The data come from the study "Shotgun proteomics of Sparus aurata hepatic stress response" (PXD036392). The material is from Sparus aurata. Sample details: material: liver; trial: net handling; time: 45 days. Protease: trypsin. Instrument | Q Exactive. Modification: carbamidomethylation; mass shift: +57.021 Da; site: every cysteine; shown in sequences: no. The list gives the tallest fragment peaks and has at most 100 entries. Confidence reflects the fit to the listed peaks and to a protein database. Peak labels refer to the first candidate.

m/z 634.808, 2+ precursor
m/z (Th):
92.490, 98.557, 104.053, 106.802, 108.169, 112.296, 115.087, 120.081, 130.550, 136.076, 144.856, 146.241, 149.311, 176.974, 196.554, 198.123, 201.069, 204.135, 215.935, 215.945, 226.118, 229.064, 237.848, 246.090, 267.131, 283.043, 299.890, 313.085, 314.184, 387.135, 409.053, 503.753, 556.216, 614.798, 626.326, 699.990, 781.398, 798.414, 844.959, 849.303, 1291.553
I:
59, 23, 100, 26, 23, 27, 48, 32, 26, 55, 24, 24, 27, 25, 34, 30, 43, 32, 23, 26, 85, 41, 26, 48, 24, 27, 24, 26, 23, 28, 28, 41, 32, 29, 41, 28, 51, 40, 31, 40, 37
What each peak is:
- imm M, 104.053
- imm F, 120.081
- y2, 204.135
- b2-NH3, 229.064
- b2, 246.090
- y3-H2O, 314.184
- y9-NH3^2+, 503.753
- y5, 626.326
- y7-NH3, 781.398
- y7, 798.414
Possible sequences:
1. MNPQTAFFQGK: probable
Modified residues: none
Elemental formula: C57H85N15O16S
Explained intensity: 31%
Bond coverage: 4 of 10
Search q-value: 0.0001
Protein: Podocan (PODN, A0A671UXV7)
Taxon: Sparus aurata
Stretches of unproven order: M1-N2, P3-Q4, T5-A6, F7-Q9, G10-K11